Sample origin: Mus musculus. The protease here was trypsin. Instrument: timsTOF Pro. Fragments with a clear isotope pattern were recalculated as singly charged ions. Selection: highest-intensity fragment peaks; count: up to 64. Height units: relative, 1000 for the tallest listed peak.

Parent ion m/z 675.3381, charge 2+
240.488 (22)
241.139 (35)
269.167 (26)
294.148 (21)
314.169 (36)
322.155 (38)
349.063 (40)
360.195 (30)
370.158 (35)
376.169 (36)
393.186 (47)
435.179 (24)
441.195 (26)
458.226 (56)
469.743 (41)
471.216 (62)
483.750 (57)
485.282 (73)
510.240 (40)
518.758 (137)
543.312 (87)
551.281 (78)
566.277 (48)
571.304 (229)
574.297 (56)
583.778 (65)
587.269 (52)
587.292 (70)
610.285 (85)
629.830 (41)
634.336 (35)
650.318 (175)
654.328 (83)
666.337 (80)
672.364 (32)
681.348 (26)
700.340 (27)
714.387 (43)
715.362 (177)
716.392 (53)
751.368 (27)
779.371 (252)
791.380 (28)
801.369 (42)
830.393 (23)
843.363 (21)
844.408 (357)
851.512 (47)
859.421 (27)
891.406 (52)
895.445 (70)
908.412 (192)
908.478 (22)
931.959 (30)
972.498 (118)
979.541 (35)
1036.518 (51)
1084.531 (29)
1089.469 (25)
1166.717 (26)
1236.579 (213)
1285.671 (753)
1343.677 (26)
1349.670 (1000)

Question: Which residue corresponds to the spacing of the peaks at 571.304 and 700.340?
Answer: Gap 129.036: glutamate (E), residue mass 129.043.

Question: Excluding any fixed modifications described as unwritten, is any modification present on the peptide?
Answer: Yes. Modification list: oxidation on M11.

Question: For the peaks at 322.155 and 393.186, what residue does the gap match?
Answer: Observed 71.031, residue mass 71.037, matched to alanine (A).

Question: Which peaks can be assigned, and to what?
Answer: 322.16 = y2 +M(ox)R | 393.19 = y3 +A | 650.32 = y6 +TGV | 779.37 = y7 +E | 908.41 = y8 +E | 1036.52 = y9 +K | 518.76 = y9^2+ | 1236.58 = y11 +AE | 314.17 = b3 +LAE | 571.30 = b5 +KE | 700.34 = b6 +E | 376.17 = y3-NH3 | 485.28 = y5-CH4SO | 844.41 = y8-CH4SO | 510.24 = y9-NH3^2+ | 610.29 = y11-NH3^2+ | 543.31 = a5 | 666.34 = p-H2O^2+ | 1349.67 = p

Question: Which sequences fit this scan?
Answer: LAEKEETGVAM(ox)R
Confidence in the match: confident, 99%
Could also be: nothing close